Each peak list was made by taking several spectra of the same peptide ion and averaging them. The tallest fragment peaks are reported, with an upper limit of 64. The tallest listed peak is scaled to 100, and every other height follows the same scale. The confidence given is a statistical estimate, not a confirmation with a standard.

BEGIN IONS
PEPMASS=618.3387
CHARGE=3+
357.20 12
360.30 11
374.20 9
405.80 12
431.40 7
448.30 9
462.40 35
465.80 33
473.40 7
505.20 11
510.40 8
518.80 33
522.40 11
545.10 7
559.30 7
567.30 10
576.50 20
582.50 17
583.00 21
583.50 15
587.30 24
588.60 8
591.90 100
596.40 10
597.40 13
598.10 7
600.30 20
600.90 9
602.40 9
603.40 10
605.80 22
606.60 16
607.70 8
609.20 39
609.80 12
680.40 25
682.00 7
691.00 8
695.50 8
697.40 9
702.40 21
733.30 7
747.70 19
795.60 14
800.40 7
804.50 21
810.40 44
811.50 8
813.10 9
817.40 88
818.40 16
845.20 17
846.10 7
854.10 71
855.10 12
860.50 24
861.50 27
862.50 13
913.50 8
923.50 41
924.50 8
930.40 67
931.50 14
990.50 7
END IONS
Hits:
1) DLKPENLLLDDNLNVK (prob. 99%)
Modifications: none | Chemical formula: C81H137N21O28 | Calculated monoisotopic mass: 1851.9942 Da | Bond coverage: 11 of 15 | Taxon: Schizosaccharomyces pombe
Explained peaks: 357.20 is b3; 360.30 is y3; 405.80 is b7²⁺; 462.40 is b8²⁺; 465.80 is y8²⁺; 473.40 is y4; 518.80 is b9²⁺; 522.40 is y9²⁺; 567.30 is b10-H2O²⁺; 576.50 is b10²⁺; 587.30 is y5; 682.00 is b12-H2O²⁺; 691.00 is b12²⁺; 697.40 is b6; 702.40 is y6; 747.70 is b13²⁺; 800.40 is y7-NH3; 810.40 is b7; 811.50 is b7 13C; 813.10 is y14²⁺; 817.40 is y7; 818.40 is y7 13C; 854.10 is b15²⁺; 923.50 is b8; 924.50 is b8 13C; 930.40 is y8; 931.50 is y8 13C

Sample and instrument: Sample origin: Schizosaccharomyces pombe. The spectra were recorded with CID fragmentation. The fragment scans are low resolution (about ±0.5 m/z).